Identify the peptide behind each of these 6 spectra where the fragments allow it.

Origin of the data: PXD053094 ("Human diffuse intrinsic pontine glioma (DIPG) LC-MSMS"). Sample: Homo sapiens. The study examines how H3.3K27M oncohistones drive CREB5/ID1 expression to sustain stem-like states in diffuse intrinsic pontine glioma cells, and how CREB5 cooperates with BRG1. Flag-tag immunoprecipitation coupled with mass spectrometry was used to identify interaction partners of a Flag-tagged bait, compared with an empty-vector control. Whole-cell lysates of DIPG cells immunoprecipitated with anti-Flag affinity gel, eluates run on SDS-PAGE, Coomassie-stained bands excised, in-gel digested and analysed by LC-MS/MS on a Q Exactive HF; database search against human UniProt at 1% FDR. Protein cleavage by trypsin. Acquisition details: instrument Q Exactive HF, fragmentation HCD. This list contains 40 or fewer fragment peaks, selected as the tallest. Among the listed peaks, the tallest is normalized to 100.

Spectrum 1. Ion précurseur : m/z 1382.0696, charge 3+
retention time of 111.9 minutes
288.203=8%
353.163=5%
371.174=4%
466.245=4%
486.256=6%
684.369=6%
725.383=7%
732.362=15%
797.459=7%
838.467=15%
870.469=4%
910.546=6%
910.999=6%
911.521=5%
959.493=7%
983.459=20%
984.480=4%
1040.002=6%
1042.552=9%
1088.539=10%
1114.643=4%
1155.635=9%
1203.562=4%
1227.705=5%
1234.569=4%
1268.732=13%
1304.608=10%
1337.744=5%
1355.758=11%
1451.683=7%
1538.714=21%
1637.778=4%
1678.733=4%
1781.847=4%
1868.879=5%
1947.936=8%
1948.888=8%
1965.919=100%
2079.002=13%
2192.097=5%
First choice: VSLADPAALGFIISPWSLLLLPSGSVSFTDENISNQDLR as its M+1 isotope
Probability correct: 99%
Other candidates: none in contention
Modifications: none; Backbone bonds with an ion: 21 of 38; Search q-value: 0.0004; Taxon: Homo sapiens; Stretches of unproven order: V1-D5, P6-A8, G10-F11, P15-L19, G24-S25, N32-I33, S34-D37, L38-R39
Identified fragments:
288.203=8% "y2"
353.163=5% "int SPW-18"
371.174=4% "int SPW"
466.245=4% "?"
486.256=6% "b5"
684.369=6% "?"
725.383=7% "b8"
732.362=15% "y6"
797.459=7% "?"
838.467=15% "b9"
870.469=4% "?"
910.546=6% "?"
910.999=6% "?"
911.521=5% "?"
959.493=7% "y8"
983.459=20% "y18^2"
984.480=4% "?"
1040.002=6% "y19^2"
1042.552=9% "b11"
1088.539=10% "y9"
1114.643=4% "?"
1155.635=9% "b12"
1203.562=4% "y10"
1227.705=5% "?"
1234.569=4% "?"
1268.732=13% "b13"
1304.608=10% "y11"
1337.744=5% "b14-18"
1355.758=11% "b14"
1451.683=7% "y12"
1538.714=21% "y13"
1637.778=4% "y14"
1678.733=4% "?"
1781.847=4% "y16"
1868.879=5% "y17"
1947.936=8% "y18-18"
1948.888=8% "y18-17"
1965.919=100% "y18"
2079.002=13% "y19"
2192.097=5% "y20"

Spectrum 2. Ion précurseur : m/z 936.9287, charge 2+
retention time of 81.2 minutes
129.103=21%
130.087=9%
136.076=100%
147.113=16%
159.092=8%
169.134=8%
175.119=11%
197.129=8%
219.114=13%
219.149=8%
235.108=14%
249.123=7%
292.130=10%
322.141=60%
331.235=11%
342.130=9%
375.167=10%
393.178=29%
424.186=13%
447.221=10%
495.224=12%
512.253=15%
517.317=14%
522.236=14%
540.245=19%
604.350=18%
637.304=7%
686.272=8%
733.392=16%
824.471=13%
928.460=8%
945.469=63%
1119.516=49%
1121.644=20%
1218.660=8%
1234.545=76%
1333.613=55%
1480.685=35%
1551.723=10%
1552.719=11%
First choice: TGYAFVDC(+71.04)PDESWALK
Probability correct: 90%
Other candidates: none in contention
Modifications: propionamide on C8; Backbone bonds with an ion: 11 of 15; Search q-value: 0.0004; Taxon: Homo sapiens; Stretches of unproven order: T1-Y3, P9-D10, A14-L15
Identified fragments:
129.103=21% "y1-18"
130.087=9% "y1-17"
136.076=100% "immonium Y"
147.113=16% "y1"
159.092=8% "immonium W"
169.134=8% "?"
175.119=11% "?"
197.129=8% "?"
219.114=13% "int AF"
219.149=8% "?"
235.108=14% "int YA"
249.123=7% "?"
292.130=10% "int GYA"
322.141=60% "b3"
331.235=11% "y3"
342.130=9% "int PDE"
375.167=10% "b4-18"
393.178=29% "b4"
424.186=13% "?"
447.221=10% "?"
495.224=12% "?"
512.253=15% "a5"
517.317=14% "y4"
522.236=14% "b5-18"
540.245=19% "b5"
604.350=18% "y5"
637.304=7% "?"
686.272=8% "?"
733.392=16% "y6"
824.471=13% "?"
928.460=8% "?"
945.469=63% "y8"
1119.516=49% "y9"
1121.644=20% "?"
1218.660=8% "?"
1234.545=76% "y10"
1333.613=55% "y11"
1480.685=35% "y12"
1551.723=10% "y13"
1552.719=11% "y13+i"

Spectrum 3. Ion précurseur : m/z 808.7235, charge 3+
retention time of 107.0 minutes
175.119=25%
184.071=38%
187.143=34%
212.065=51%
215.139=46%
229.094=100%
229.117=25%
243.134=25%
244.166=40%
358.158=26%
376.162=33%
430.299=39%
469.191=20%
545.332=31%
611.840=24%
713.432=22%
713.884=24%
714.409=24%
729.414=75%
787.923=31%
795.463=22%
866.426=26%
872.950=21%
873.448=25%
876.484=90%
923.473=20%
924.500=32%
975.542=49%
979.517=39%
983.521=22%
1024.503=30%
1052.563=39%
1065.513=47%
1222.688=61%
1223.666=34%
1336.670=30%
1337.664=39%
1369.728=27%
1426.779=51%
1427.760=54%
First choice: NNFSDTGNFGFGIQEHIDLGIK as its M+1 isotope
Probability correct: 85%
Other candidates: none in contention
Modifications: none; Backbone bonds with an ion: 12 of 21; Taxon: Homo sapiens; Stretches of unproven order: S4-D5, G7-F9, G12-I13, H16-I17, L19-K22
Identified fragments:
175.119=25% "?"
184.071=38% "?"
187.143=34% "?"
212.065=51% "b2-17"
215.139=46% "?"
229.094=100% "b2"
229.117=25% "int ID"
243.134=25% "?"
244.166=40% "?"
358.158=26% "?"
376.162=33% "b3"
430.299=39% "y4"
469.191=20% "?"
545.332=31% "y5"
611.840=24% "y11^2"
713.432=22% "?"
713.884=24% "y13^2"
714.409=24% "?"
729.414=75% "?"
787.923=31% "?"
795.463=22% "y7"
866.426=26% "?"
872.950=21% "y16^2"
873.448=25% "y16^2+i"
876.484=90% "?"
923.473=20% "y17^2"
924.500=32% "y8"
975.542=49% "?"
979.517=39% "?"
983.521=22% "?"
1024.503=30% "y19^2"
1052.563=39% "y9"
1065.513=47% "?"
1222.688=61% "y11"
1223.666=34% "?"
1336.670=30% "?"
1337.664=39% "?"
1369.728=27% "y12"
1426.779=51% "y13"
1427.760=54% "?"

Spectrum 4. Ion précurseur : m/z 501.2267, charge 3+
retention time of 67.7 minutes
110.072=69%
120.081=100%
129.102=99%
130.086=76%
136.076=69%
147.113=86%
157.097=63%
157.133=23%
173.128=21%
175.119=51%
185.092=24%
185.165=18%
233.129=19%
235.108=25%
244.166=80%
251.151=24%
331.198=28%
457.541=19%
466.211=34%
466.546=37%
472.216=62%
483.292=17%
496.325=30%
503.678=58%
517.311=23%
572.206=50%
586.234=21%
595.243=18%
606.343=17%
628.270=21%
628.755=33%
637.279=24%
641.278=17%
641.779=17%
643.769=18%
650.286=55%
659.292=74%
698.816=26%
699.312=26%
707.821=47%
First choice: SPYQEFTDHLVK with a calcium ion in place of two protons (+37.947 Da) (unlocalised)
Probability correct: 90%
Other candidates: none in contention
Taxon: Homo sapiens
Identified fragments:
110.072=69% "immonium H"
120.081=100% "immonium F"
129.102=99% "y1-18"
130.086=76% "y1-17"
136.076=69% "immonium Y"
147.113=86% "y1"
157.097=63% "a2"
157.133=23% "?"
173.128=21% "?"
175.119=51% "?"
185.092=24% "b2"
185.165=18% "?"
233.129=19% "?"
235.108=25% "?"
244.166=80% "?"
251.151=24% "int HL"
331.198=28% "?"
457.541=19% "?"
466.211=34% "?"
466.546=37% "?"
472.216=62% "y11^3"
483.292=17% "?"
496.325=30% "y4"
503.678=58% "?"
517.311=23% "?"
572.206=50% "b9^2"
586.234=21% "?"
595.243=18% "?"
606.343=17% "?"
628.270=21% "?"
628.755=33% "b10^2"
637.279=24% "?"
641.278=17% "?"
641.779=17% "?"
643.769=18% "?"
650.286=55% "y10-18^2"
659.292=74% "y10^2"
698.816=26% "y11-18^2"
699.312=26% "y11-17^2"
707.821=47% "y11^2"

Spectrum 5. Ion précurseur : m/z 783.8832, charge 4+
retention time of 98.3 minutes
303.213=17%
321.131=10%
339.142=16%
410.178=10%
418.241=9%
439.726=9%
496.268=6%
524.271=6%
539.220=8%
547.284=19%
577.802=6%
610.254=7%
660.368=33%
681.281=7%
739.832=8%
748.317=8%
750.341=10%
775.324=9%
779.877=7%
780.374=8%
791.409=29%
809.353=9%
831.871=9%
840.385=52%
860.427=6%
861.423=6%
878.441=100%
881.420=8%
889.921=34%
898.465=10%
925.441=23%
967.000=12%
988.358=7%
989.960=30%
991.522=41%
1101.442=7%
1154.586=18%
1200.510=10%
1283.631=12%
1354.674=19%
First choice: SNHAEAAQC(+57.02)LVH(+15.99)SAALVAEYLSMLEDRK as its M+3 isotope
Probability correct: 99%
Other candidates: none in contention
Modifications: carbamidomethylation on C9 and oxidation on H12; Backbone bonds with an ion: 16 of 27; Taxon: Homo sapiens; Stretches of unproven order: S1-H3, A7-Q8, C9-H12, S13-V17, R27-K28
Identified fragments:
303.213=17% "y2"
321.131=10% "b3-18"
339.142=16% "b3"
410.178=10% "b4"
418.241=9% "y3"
439.726=9% "y7^2"
496.268=6% "y8^2"
524.271=6% "?"
539.220=8% "b5"
547.284=19% "y4"
577.802=6% "y9^2"
610.254=7% "b6"
660.368=33% "y5"
681.281=7% "?"
739.832=8% "?"
748.317=8% "?"
750.341=10% "?"
775.324=9% "?"
779.877=7% "?"
780.374=8% "b22^3"
791.409=29% "y6"
809.353=9% "b8"
831.871=9% "?"
840.385=52% "?"
860.427=6% "y7-18"
861.423=6% "y7-17"
878.441=100% "y7"
881.420=8% "?"
889.921=34% "?"
898.465=10% "y16^2"
925.441=23% "?"
967.000=12% "?"
988.358=7% "?"
989.960=30% "?"
991.522=41% "y8"
1101.442=7% "?"
1154.586=18% "y9"
1200.510=10% "?"
1283.631=12% "y10"
1354.674=19% "y11"

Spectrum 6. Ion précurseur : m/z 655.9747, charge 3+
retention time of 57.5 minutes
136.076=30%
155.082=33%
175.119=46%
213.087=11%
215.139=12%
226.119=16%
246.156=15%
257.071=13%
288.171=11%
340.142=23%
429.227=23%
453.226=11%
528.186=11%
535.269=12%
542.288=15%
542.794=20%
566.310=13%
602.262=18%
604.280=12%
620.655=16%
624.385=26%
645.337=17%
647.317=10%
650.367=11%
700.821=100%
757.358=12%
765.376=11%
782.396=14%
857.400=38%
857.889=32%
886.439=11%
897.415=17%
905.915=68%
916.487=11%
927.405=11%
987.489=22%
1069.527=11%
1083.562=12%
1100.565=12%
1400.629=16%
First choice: HW(+15.99)ILPQDYDHAQAEAR
Probability correct: 70%
Other candidates: none in contention
Identified fragments:
136.076=30% "immonium Y"
155.082=33% "?"
175.119=46% "y1"
213.087=11% "?"
215.139=12% "?"
226.119=16% "int PQ"
246.156=15% "y2"
257.071=13% "?"
288.171=11% "?"
340.142=23% "b2"
429.227=23% "?"
453.226=11% "b3"
528.186=11% "?"
535.269=12% "b8^2"
542.288=15% "?"
542.794=20% "?"
566.310=13% "b4"
602.262=18% "?"
604.280=12% "?"
620.655=16% "?"
624.385=26% "?"
645.337=17% "y6"
647.317=10% "?"
650.367=11% "?"
700.821=100% "y12^2"
757.358=12% "y13^2"
765.376=11% "y7-17"
782.396=14% "y7"
857.400=38% "?"
857.889=32% "?"
886.439=11% "?"
897.415=17% "y8"
905.915=68% "y15-18^2"
916.487=11% "?"
927.405=11% "?"
987.489=22% "?"
1069.527=11% "b8"
1083.562=12% "?"
1100.565=12% "?"
1400.629=16% "y12"